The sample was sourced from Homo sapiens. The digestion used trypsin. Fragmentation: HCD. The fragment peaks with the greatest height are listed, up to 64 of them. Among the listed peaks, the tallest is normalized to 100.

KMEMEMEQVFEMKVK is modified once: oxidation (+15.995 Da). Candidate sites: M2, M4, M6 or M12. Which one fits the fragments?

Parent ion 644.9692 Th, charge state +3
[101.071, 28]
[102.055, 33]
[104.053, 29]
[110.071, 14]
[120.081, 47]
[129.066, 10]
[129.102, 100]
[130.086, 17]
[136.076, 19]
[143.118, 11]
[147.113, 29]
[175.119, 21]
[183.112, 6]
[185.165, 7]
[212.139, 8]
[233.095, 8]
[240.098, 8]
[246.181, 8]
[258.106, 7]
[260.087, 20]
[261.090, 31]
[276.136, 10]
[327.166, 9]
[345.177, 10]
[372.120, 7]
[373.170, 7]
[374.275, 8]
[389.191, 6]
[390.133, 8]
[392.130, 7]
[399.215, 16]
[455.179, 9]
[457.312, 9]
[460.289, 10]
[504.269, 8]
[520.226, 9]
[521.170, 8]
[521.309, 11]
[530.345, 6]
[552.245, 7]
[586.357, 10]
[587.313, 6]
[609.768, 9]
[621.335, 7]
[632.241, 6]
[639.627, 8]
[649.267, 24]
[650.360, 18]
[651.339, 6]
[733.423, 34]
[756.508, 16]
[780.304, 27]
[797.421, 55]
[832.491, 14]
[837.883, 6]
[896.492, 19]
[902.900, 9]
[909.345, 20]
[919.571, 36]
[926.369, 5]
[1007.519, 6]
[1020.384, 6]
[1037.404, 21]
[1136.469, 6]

The modification resides on M12; written in full, KMEMEMEQVFEM[Oxidation]KVK. The ion evidence from y6 at 797.421, b7 at 909.345 and b8 at 1037.404 matches a modified M12 and not a modification on M6. b5 at 649.267, y6 at 797.421 and b8 at 1037.404 can be matched with the modification on M12, but not with it on M4. Fits M12, not M2: b5 at 649.267, y6 at 797.421 and b8 at 1037.404.

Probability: 0.99
Ions assigned: 101.071 -> Q immonium | 102.055 -> E immonium | 104.053 -> M immonium | 120.081 -> F immonium | 129.102 -> y1-H2O | 130.086 -> y1-NH3 | 147.113 -> y1 | 233.095 -> ME-CO internal | 240.098 -> EQ-H2O internal | 246.181 -> y2 | 258.106 -> EQ internal | 261.090 -> ME internal | 276.136 -> M[Oxidation]K internal | 372.120 -> EME-H2O internal | 374.275 -> y3 | 389.191 -> b3 | 390.133 -> EME internal | 392.130 -> MEM internal | 399.215 -> y6++ | 455.179 -> b7++ | 457.312 -> y4-CH4SO | 504.269 -> y8-NH3++ | 520.226 -> b4 | 521.170 -> MEME internal | 521.309 -> y4 | 552.245 -> FEM[Oxidation]K internal | 586.357 -> y5-CH4SO | 632.241 -> b5-NH3 | 649.267 -> b5 | 650.360 -> y5 | 733.423 -> y6-CH4SO | 780.304 -> b6 | 797.421 -> y6 | 832.491 -> y7-CH4SO | 896.492 -> y7 | 902.900 -> y14++ | 909.345 -> b7 | 1007.519 -> y8-NH3 | 1020.384 -> b8-NH3 | 1037.404 -> b8 | 1136.469 -> b9